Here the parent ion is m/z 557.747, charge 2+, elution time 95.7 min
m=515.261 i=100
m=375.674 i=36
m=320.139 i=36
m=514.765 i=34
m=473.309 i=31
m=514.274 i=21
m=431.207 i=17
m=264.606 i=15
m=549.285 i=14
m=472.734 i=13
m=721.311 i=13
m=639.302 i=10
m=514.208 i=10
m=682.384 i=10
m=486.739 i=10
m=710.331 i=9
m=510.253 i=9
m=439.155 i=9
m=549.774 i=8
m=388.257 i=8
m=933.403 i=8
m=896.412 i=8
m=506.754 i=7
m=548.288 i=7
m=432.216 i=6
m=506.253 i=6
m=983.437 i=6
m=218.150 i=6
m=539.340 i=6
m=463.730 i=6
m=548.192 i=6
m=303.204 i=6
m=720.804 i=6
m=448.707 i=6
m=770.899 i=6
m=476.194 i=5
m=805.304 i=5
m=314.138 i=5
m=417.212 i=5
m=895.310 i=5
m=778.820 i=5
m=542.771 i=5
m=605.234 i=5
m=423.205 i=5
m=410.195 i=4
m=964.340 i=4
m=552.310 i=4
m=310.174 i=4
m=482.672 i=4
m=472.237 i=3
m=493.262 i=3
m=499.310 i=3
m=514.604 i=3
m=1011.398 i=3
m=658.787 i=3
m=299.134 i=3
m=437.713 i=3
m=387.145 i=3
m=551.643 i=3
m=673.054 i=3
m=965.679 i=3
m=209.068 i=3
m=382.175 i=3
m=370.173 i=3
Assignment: MSWAEAEKY, probability 0.90
Modified residues: none
Formula: C50H71N11O16S
Theoretical neutral mass: 1113.4801 Da
Intensity explained: 13%
Bond coverage: 7 of 8
Neutral mass: 1113.479 Da
Order not shown by the fragments: A6-E7
Ions assigned: y(2) 310.174, b(3)-H2O 387.145, y(7)++ 448.707, b(4) 476.194, y(4) 510.253, b(5) 605.234, y(5) 639.302, y(6) 710.331, b(7) 805.304, y(7) 896.412, b(8) 933.403, y(8) 983.437

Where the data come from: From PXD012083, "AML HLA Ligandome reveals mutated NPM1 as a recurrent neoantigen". Organism: Homo sapiens. The sample: material: peripheral blood mononuclear cells; clinical group: acute myeloid leukemia; extract: HLA-bound peptides (immunoprecipitation). No protease was used to prepare these peptides. Fragmentation technique: CID.